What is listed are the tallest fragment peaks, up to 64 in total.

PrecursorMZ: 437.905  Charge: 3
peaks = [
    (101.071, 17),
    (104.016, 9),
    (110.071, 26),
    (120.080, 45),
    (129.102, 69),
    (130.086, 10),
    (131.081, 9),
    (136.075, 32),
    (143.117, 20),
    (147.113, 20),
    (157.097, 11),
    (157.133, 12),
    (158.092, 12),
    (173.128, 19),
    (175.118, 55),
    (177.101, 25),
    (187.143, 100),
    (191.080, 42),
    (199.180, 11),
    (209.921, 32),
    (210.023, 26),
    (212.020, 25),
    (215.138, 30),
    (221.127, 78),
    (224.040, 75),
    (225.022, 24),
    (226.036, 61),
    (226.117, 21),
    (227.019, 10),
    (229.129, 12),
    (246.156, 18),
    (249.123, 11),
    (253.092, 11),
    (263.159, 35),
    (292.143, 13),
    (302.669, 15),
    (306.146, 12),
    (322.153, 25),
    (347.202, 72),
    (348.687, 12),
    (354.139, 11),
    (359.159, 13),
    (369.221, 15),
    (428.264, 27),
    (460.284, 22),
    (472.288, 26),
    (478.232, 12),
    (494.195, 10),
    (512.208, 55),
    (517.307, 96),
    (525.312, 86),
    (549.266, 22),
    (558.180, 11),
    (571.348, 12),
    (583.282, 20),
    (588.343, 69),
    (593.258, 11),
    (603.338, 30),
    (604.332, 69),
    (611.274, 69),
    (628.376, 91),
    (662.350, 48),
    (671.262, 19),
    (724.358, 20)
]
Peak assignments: 110.071 -> imm. H, 131.081 -> a2, 158.092 -> y1-NH3, 175.118 -> y1, 229.129 -> y2-NH3, 246.156 -> y2, 347.202 -> y3, 354.139 -> int. THD, 460.284 -> y4, 494.195 -> b5-H2O, 512.208 -> b5, 517.307 -> y5, 583.282 -> a6, 588.343 -> y6, 611.274 -> b6, 724.358 -> b7
Rank 1: SATHDVLAGLTAR
Certainty: 99%
Monoisotopic mass: 1310.6943 Da
Matched intensity: 28%
Bond coverage: 8 of 12
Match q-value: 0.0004
Observed mass: 1310.693 Da
Residues whose order the peaks leave open: S1-D5

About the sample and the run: Enzyme used for proteolysis: trypsin. Recorded on Q Exactive HF.